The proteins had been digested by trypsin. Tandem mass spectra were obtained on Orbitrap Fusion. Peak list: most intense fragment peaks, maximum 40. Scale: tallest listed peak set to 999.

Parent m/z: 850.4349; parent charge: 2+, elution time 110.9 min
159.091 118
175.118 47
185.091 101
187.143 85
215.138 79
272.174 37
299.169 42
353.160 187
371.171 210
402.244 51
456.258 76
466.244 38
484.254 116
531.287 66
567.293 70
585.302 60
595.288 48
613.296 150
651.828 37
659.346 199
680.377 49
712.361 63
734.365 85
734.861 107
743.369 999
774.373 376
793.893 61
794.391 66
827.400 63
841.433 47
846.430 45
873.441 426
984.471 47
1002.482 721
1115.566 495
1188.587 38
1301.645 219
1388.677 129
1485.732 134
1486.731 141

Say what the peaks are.
* 159.091 = imm. W
* 175.118 = y1
* 185.091 = int(PS)
* 187.143 = a2
* 215.138 = b2
* 353.160 = int(PSW-H2O)
* 371.171 = int(PSW)
* 402.244 = y3
* 484.254 = int(PSWL)
* 531.287 = y4
* 567.293 = b5-H2O
* 585.302 = b5
* 613.296 = int(PSWLE)
* 659.346 = y5
* 680.377 = b6-H2O
* 712.361 = int(PSWLEV)
* 734.365 = y12-H2O(2+)
* 734.861 = y12-NH3(2+)
* 743.369 = y12(2+)
* 774.373 = y6
* 793.893 = y13(2+)
* 794.391 = y13(2+)+i
* 841.433 = precursor-H2O(2+)
* 873.441 = y7
* 984.471 = y8-H2O
* 1002.482 = y8
* 1115.566 = y9
* 1301.645 = y10
* 1388.677 = y11
* 1485.732 = y12
* 1486.731 = y12+i

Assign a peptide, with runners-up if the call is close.
  LTPSWLEVDQENLR, 99%

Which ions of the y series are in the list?
y1, y3, y4, y5, y6, y7, y8, y9, y10, y11, y12 and y13.

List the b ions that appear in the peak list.
b2 and b5.

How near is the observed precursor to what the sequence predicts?
-1.4 ppm, based on a calculated m/z of 850.4361.

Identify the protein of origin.
Small ribosomal subunit protein uS4 (rpsD, A0A3E2V8H2, Enterocloster citroniae), residues 157 to 170 (not unique: other genes encoding it, 1).